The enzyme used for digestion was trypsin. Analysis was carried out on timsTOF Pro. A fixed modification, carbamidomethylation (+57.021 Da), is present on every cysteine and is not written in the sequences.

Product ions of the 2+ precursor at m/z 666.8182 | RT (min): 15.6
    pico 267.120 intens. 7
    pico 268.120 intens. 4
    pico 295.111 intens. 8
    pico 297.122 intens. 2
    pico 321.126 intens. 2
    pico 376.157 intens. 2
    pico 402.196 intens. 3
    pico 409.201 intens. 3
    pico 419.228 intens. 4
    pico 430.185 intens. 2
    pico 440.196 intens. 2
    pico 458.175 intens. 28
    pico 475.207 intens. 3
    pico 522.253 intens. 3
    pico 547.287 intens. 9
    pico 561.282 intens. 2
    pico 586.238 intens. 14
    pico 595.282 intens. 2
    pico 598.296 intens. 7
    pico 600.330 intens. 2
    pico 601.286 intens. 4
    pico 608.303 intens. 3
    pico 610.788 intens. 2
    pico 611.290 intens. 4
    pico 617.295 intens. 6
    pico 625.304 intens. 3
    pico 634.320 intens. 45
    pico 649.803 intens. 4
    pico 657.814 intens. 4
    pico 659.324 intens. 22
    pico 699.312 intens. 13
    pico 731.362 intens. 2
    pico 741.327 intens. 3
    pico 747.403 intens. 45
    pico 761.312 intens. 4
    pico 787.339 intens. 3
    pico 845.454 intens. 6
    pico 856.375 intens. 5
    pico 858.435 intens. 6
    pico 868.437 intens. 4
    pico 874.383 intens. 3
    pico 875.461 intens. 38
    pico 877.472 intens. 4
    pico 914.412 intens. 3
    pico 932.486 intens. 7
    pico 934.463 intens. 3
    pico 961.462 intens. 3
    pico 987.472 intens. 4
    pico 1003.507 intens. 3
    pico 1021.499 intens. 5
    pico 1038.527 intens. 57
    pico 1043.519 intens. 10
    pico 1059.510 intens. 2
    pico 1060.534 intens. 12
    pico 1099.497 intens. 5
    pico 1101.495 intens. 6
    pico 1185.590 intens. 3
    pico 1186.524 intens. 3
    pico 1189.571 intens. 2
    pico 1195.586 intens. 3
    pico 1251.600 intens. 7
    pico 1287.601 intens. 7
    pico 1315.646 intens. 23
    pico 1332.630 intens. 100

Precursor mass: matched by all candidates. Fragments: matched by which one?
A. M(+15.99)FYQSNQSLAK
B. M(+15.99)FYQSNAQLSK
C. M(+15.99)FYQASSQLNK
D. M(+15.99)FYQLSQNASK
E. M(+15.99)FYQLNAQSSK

Candidate D: M(+15.99)FYQLSQNASK.

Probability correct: 0.99
Peak labels:
- 267.120: a2
- 295.111: b2
- 402.196: y4-NH3
- 419.228: y4
- 430.185: a3
- 458.175: b3
- 547.287: y5
- 586.238: b4
- 617.295: y6-NH3
- 634.320: y6
- 657.814: precursor-H2O++
- 699.312: b5
- 747.403: y7
- 858.435: y8-NH3
- 875.461: y8
- 914.412: b7
- 1021.499: y9-NH3
- 1038.527: y9
- 1099.497: b9
- 1185.590: y10
- 1186.524: b10
- 1332.630: precursor